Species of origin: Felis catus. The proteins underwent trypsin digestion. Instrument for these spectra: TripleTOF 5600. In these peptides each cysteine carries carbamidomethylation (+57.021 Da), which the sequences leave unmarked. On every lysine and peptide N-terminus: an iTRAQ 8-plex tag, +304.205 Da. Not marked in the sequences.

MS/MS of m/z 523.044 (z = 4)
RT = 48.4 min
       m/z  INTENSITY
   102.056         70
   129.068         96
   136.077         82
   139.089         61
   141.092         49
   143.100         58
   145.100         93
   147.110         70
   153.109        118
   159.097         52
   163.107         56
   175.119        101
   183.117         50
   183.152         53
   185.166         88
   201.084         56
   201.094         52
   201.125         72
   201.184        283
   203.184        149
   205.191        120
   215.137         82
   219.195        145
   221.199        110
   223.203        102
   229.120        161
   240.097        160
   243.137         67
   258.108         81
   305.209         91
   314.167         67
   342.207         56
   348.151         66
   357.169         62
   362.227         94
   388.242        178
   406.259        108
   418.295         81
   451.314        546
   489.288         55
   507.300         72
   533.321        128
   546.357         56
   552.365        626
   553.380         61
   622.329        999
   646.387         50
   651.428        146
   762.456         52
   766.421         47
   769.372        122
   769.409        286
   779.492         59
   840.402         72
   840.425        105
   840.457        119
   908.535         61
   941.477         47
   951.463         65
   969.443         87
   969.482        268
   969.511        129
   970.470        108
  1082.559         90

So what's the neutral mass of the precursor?
In daltons, 2088.147, from (m/z − 1.00728) × 4.

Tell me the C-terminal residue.
K = lysine.

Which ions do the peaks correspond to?
451.314 [y1 +K], 552.365 [y2 +T], 651.428 [y3 +V], 779.492 [y4 +Q], 908.535 [y5 +E], 406.259 [b1 +T], 507.300 [b2 +T], 622.329 [b3 +D], 769.409 [b4 +F], 840.425 [b5 +A], 969.482 [b6 +E], 1082.559 [b7 +I], 762.456 [y4-NH3], 489.288 [b2-H2O], 951.463 [b6-H2O], 941.477 [a6], 201.084 [int(AE)], 240.097 [int(EQ-H2O)], 258.108 [int(EQ)], 314.167 [int(AEI)], 348.151 [int(FAE)], 102.056 [immonium E], 305.209 [intact tag]

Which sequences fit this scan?
TTDFAEIVEQVTK (99%)

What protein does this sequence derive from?
SAM domain-containing protein (SAMD9L, A0ABI7WMZ1), residues 770 to 782.

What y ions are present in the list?
y1, y2, y3, y4 and y5.